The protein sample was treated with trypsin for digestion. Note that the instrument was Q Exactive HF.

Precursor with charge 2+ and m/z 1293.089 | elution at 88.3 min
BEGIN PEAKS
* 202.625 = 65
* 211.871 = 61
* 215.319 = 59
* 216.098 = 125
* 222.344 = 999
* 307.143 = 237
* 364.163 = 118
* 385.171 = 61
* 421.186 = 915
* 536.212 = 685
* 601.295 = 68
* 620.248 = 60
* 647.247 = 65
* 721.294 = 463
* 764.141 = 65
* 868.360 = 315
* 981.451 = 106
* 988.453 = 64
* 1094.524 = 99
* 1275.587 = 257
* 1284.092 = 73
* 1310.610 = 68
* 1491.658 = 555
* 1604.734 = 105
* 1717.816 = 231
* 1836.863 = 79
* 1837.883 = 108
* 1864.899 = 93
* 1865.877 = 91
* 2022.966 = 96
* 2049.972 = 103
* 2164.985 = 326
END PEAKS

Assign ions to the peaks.
307.143 (y2), 364.163 (y3), 421.186 (y4), 536.212 (y5), 721.294 (y7), 868.360 (y8), 981.451 (y9), 1094.524 (y10), 1310.610 (y12), 216.098 (b2), 620.248 (b5), 1275.587 (b11), 1491.658 (b13), 1604.734 (b14), 1717.816 (b15), 1864.899 (b16), 2049.972 (b18), 2164.985 (b19), 647.247 (y6-NH3), 1284.092 (prec-H2O(2+))

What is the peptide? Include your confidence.
SQIC[+57.0215]MVGDRLDTDILFGQN[+0.9840]GGC[+57.0215]K, 0.99

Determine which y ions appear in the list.
y2, y3, y4, y5, y7, y8, y9, y10 and y12.